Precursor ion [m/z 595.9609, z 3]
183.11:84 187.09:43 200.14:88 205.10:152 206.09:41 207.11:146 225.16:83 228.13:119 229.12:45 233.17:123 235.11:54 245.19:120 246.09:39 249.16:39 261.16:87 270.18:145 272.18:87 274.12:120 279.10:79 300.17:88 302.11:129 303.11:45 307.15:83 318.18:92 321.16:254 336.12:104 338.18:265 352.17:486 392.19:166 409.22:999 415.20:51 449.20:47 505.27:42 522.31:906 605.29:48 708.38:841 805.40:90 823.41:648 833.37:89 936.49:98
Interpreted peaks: y2 +YR at 338.18; y3 +A at 409.22; y4 +L at 522.31; y5 +W at 708.38; y6 +D at 823.41; y7 +L at 936.49; b3 +VGL at 270.18; y2-NH3 at 321.16; y3-NH3 at 392.19; y4-NH3 at 505.27; y6-H2O at 805.40; int. NL-CO at 200.14; int. AY-CO at 207.11; int. NL at 228.13; int. LD at 229.12; int. AY at 235.11; int. MN at 246.09; int. WL-CO at 272.18; int. DW-CO at 274.12; int. YD at 279.10; int. WL at 300.17; int. DW at 302.11; int. GMN at 303.11; int. YDG at 336.12; int. LDW at 415.20; int. GLYD at 449.20
Top hit: VGLYDGMNLDWLAYR
Assignment confidence: 99%
Calculated mass: 1784.8556 Da
Intensity explained: 78%
Bonds covered: 7 of 14
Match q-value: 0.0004

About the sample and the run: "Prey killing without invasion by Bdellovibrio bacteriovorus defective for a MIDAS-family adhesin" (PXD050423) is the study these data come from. Proteolytic enzyme: trypsin. Spectra were recorded on Q Exactive using HCD fragmentation.